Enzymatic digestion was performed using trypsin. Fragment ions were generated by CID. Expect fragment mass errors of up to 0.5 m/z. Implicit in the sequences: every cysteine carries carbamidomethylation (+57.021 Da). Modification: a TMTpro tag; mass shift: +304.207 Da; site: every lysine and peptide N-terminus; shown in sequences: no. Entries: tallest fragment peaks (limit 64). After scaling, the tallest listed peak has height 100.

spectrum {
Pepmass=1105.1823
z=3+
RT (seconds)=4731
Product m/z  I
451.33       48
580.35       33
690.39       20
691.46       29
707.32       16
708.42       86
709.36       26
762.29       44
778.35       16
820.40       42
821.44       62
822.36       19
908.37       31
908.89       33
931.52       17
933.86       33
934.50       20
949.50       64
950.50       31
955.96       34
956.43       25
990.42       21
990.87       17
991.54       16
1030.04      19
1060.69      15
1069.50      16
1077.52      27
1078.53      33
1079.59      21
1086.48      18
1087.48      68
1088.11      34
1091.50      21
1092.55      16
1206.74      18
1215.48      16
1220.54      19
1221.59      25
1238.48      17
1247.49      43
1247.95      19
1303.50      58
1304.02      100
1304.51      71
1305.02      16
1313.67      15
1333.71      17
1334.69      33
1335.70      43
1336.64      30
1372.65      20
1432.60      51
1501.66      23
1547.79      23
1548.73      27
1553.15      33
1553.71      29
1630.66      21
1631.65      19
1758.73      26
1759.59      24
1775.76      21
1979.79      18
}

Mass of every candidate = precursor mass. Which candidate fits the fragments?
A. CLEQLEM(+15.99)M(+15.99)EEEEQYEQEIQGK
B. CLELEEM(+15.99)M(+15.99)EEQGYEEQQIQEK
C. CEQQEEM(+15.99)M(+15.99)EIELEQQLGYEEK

Candidate B, CLELEEM(+15.99)M(+15.99)EEQGYEEQQIQEK.

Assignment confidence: near certain
Assigned peaks:
- 708.42: y3
- 1304.51: y18++
- 949.50: b5 or y5
- 821.44: y4
- 1303.50: b18++
- 1432.60: b20++
- 451.33: y1
- 1335.70: y8
- 820.40: b4
- 1078.53: b6
- 580.35: y2
- 908.89: b12++
- 1336.64: y8 13C
- 691.46: y3-NH3
- 1077.52: y6
- 1758.73: b11
- 709.36: y3 13C
- 1759.59: b11 13C
- 1501.66: b9
- 1079.59: b6 13C
- 1630.66: b10
- 990.42: b13++
- 690.39: y3-H2O or b3-NH3
- 1372.65: b8
- 1631.65: b10 13C
- 822.36: y4 13C
- 1247.95: y17++
- 1206.74: y7
- 931.52: b5-H2O or y5-H2O
- 778.35: y10++
- 707.32: b3